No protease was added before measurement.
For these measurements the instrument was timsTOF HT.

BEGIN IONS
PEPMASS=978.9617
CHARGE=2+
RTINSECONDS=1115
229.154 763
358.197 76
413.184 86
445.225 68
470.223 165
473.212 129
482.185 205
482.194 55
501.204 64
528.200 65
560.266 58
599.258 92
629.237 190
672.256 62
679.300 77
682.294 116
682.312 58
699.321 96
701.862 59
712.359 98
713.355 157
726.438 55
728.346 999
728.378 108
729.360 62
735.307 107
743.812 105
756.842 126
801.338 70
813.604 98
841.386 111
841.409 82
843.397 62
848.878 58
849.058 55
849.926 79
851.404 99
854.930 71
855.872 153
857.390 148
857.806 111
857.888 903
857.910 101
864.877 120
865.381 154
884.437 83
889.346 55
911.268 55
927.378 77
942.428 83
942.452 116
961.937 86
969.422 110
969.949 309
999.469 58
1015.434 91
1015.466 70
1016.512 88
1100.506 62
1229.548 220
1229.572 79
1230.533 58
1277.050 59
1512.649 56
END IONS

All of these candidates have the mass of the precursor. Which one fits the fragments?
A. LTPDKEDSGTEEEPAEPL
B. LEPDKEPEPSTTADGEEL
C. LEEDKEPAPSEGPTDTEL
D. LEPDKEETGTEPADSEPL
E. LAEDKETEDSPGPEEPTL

D
Totals of matched b and y ions: 3 for A, 3 for B, 3 for C, 18 for D and 0 for E.

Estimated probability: 0.90
Marked peaks: y2+ 229.154; y3+ 358.197; y4+ 445.225; internal EPDK 470.223; y5+ 560.266; b13++ 699.321; b6+ 712.359; y7+ 728.346; b14++ 756.842; b7+ 841.386; y16-H2O++ 848.878; b16-H2O++ 855.872; y8+ 857.390; y16++ 857.888; b16++ 864.877; b16++ M+1 865.381; b8+ 942.452; precursor-H2O++ 969.949; b9+ 999.469; y10+ 1015.466; b10+ 1100.506; b11+ 1229.548; b14+ 1512.649